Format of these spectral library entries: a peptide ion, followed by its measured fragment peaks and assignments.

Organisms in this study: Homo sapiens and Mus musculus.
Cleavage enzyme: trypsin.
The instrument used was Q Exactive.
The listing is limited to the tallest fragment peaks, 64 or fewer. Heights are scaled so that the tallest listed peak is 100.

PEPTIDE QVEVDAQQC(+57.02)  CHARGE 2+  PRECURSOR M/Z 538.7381
129.066 18
129.102 9
133.043 14 imm. C(cam)
147.113 4
162.022 25
175.119 10
179.048 100 y1
181.060 18
182.129 10
183.113 42
199.071 4
200.139 16 a2
210.124 11 b2-18
211.107 28 b2-17
228.135 12 b2
229.118 5 internal VE
240.097 14
257.122 5
272.070 5
289.096 47 y2-18
290.079 65 y2-17
299.062 6
303.212 4
307.108 22 y2
315.130 9 internal DAQ
326.135 13 internal EVD-18
337.115 4
339.167 16 b3-18
340.148 20 b3-17
344.146 8 internal EVD
345.224 4
357.177 27 b3
397.174 5
399.198 13
401.110 21
411.223 4
414.199 8 internal VDAQ
417.156 6 y3-18
418.137 4 y3-17
424.728 8
438.234 19 b4-18
439.226 11
441.230 4
443.186 5
456.249 5 b4
459.266 9
460.270 28
466.172 4
530.217 9
543.243 11
553.259 44 b5-18
571.274 16 b5
573.356 7
601.110 10
603.310 5
624.298 28 b6-18
642.313 10 b6
675.398 4
720.454 6
752.355 19 b7-18
765.356 4
770.380 5
801.405 4
944.361 4
Match confidence: 0.99

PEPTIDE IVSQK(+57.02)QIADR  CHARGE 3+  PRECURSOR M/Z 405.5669
120.081 3
126.055 4
127.088 2
127.112 3
128.752 2
129.103 39
130.053 2
136.076 9
140.165 3
147.113 8
149.023 6
155.082 8
158.093 7 y1-17
169.097 10
171.076 3
175.119 64 y1
181.061 5
185.165 56 a2
186.124 18
199.071 3
213.160 6 b2
216.099 7 internal SQ
220.363 3
223.064 4
226.118 4
227.105 4
235.120 7
257.139 5
260.197 4
268.157 2
280.130 8
285.136 22
292.928 7
303.217 5
310.937 6
324.146 6
325.891 4
330.191 4
356.579 5
360.188 6
361.184 35 y3
363.194 5
386.914 6
394.226 8 y6^2+
394.724 11
426.789 11
426.851 18
437.254 7
474.268 31 y4
475.255 11
493.261 6 y8-17^2+
512.244 7
534.303 52
551.807 2
585.304 7 y5-17
602.327 38 y5
611.834 6
787.442 13 y6
816.398 7
1002.540 100 y8
1101.601 31 y9
Match confidence: 0.90

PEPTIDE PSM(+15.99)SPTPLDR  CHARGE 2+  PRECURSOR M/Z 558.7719
122.084 1
126.054 1
126.093 1
129.103 2
130.086 3
136.076 1
138.053 1
138.479 1
139.087 1
143.082 1
147.077 2
147.114 1
150.106 1
155.081 1
157.097 19 a2
167.082 3 b2-18
170.416 1
171.076 4
173.093 2
175.119 29 y1
185.092 15 b2
187.143 2
201.253 1
235.075 11 internal SM(+15.99)
250.119 4
304.097 2 internal SM(+15.99)S-18
314.117 11 b3-18
322.106 3 internal SM(+15.99)S
332.092 4
332.128 7 b3
333.636 2
345.224 12
384.707 2
401.145 3 b4-18
419.157 10 b4
425.604 5
425.662 4
459.271 3
460.253 3
500.286 21 y4
527.277 1
550.266 2 precursor-17^2+
601.324 4 y5
680.367 4 y6-18
698.383 100 y6
767.398 22 y7-18
785.411 69 y7
868.450 21 y8-64
932.447 14 y8
955.482 20 y9-64
965.483 4
1019.489 29 y9
1029.493 4
1052.541 12
1098.521 9
1116.533 67 precursor
Match confidence: 0.99